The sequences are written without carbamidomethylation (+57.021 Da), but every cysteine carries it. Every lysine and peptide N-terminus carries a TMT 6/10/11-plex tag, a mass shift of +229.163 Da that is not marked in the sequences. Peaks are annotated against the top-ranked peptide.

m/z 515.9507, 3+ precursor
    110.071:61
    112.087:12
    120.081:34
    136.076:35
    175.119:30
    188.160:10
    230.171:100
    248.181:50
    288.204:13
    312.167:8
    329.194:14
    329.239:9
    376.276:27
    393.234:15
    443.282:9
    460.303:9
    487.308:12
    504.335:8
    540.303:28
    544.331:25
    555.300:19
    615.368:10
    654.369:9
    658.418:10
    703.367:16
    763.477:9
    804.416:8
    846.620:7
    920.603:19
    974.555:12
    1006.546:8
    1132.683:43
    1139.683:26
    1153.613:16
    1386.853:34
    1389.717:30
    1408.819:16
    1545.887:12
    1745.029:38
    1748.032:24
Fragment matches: 175.12 y1 +R, 329.19 y3 +PG, 1006.55 y9, 1153.61 y10 +F, 393.23 b1 +Y, 540.30 b2 +F, 312.17 y3-NH3, 555.30 y5-NH3, 654.37 y6-NH3, 112.09 imm(R-NH3), 120.08 imm(F), 136.08 imm(Y), 230.17 intact tag
Possible peptides:
1. YFFTSVSRPGR (probable)
Mods: only the fixed ones
Theoretical neutral mass: 1544.8303 Da
Explained intensity: 37%
Backbone bonds with an ion: 4 of 10
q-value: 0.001
Source protein: HLA class I histocompatibility antigen, A alpha chain (HLA-A, P04439)
Residues the ladder does not order: F3-R8, P9-G10

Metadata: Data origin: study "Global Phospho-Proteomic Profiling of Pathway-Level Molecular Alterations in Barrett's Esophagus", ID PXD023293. Sample organism: Homo sapiens. Recorded for this sample: material: esophageal biopsy; multiplexed: Barrett's esophagus, paired adjacent normal and non-Barrett's control biopsies. The protease used was trypsin. The instrument used was Q Exactive HF-X. Fragment m/z values are singly charged equivalents where a charge could be assigned, and as recorded otherwise.